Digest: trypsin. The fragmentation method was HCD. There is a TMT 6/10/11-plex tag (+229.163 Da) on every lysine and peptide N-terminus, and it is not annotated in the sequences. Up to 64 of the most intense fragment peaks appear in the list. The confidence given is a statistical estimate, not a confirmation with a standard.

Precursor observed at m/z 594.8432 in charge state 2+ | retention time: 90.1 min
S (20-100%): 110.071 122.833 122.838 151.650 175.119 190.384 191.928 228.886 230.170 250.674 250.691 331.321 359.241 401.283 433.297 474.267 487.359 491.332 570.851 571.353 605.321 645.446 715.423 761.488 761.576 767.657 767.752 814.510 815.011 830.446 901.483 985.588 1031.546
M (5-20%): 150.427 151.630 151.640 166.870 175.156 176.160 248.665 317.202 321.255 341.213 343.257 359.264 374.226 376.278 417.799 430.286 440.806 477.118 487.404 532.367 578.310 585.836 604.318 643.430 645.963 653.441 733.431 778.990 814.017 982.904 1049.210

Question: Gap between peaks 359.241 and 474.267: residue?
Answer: Gap of 115.026 observed, consistent with residue mass 115.027 for aspartate (D).

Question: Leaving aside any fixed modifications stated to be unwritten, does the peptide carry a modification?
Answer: No reportable modification.

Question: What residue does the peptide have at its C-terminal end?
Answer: Arginine [R].

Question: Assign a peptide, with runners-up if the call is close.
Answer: SLIGDDALR
Conf.: confident, 99%

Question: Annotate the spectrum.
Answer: 230.170: cleaved tag; 359.241: y3; 175.119: y1; 830.446: b6; 901.483: b7; 474.267: y4; 715.423: b5; 430.286: b2; 585.836: p-18^2; 317.202: b1

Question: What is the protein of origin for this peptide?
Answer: Aminopeptidase (CYJ91_11800, A0AAP8IZU1), residues 388 to 396 (not unique: other genes encoding it, 3).

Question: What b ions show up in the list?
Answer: b1, b2, b5, b6 and b7.

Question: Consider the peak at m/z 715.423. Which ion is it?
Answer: The peak at m/z 715.423 is b5: the first 5 residues (SLIGD), charge 1+.

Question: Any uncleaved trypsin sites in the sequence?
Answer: There are none.